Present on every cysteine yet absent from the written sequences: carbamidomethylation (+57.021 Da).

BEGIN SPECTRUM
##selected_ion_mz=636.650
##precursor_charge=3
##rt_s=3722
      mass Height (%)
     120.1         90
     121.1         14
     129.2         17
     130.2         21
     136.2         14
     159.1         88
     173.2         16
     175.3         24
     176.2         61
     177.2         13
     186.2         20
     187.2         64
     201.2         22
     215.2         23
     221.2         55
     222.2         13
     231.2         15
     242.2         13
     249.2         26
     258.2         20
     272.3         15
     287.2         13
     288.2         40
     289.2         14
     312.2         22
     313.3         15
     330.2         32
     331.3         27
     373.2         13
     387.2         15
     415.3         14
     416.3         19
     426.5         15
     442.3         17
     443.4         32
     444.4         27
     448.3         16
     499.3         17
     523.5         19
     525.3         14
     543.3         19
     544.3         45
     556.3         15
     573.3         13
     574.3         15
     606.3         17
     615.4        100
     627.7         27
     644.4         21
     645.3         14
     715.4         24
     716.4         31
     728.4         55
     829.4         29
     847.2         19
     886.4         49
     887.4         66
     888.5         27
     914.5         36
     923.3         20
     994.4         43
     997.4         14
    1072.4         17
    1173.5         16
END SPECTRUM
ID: LQEDHDNAAWLAQQLR (99%)
Matched intensity: 27% | Bond coverage: 9 of 15 | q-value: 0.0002
Assignments:
- W immonium, 159.1
- b2, 242.2
- y2, 288.2
- b5^2, 312.2
- y3, 416.3
- y4, 544.3
- y5, 615.4
- y6, 728.4
- y7, 914.5
- b8, 923.3
- b9, 994.4

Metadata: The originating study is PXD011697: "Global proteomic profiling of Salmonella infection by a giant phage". Organism of origin: Salmonella phage SPN3US. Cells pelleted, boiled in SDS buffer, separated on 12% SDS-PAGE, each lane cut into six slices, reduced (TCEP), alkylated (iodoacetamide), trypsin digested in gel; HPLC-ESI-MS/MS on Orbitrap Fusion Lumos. Experimental condition: material: cells; medium: M9CA medium with glucose. Digestion was done with trypsin. These spectra were measured on Orbitrap Fusion Lumos. Fragments were measured at unit resolution, so match them within 0.5 m/z.